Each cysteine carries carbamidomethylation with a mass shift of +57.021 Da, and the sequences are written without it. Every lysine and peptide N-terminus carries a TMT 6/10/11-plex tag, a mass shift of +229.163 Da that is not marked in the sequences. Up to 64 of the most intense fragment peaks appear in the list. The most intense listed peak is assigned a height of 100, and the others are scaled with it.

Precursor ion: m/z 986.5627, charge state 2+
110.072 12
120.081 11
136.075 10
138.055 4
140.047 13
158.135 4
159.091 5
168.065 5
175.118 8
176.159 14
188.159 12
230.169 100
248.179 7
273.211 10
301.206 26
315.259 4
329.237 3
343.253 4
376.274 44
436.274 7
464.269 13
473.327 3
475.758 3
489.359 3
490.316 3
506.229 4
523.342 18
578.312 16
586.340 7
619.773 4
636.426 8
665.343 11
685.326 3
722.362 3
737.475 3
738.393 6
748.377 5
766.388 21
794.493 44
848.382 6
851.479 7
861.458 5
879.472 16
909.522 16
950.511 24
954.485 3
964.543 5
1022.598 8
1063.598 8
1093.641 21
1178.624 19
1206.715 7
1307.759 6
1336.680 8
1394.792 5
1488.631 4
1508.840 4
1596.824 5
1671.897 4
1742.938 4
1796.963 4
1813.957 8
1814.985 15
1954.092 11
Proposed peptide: AYNSTIAIDGTLFK (confidence 99%)
Formula: C85[13C]8H148N18[15N]2O26
Matched intensity: 73%
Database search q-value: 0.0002
Protein match: Phosphotransferase (NEMVEDRAFT_v1g229061, A7RZJ9)
Taxon: Nematostella vectensis
Precursor neutral mass: 1971.111 Da
Residues whose order the peaks leave open: none
Annotated peaks:
120.081  F immonium
136.075  Y immonium
230.169  whole tag
273.211  a1
301.206  b1
376.274  y1
436.274  a2
464.269  b2
523.342  y2
578.312  b3
636.426  y3
665.343  b4
737.475  y4
738.393  a5
748.377  b5-18
766.388  b5
794.493  y5
851.479  a6
861.458  b6-18
879.472  b6
909.522  y6
950.511  b7
1022.598  y7
1063.598  b8
1093.641  y8
1178.624  b9
1206.715  y9
1307.759  y10
1336.680  b11
1394.792  y11
1508.840  y12
1596.824  b13
1671.897  y13

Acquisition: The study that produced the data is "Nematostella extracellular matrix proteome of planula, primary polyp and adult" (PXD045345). Sample species: Nematostella vectensis. Sample conditions: material: decellularized mesoglea (extracellular matrix). Proteins were digested with trypsin. MS/MS acquired on Q Exactive.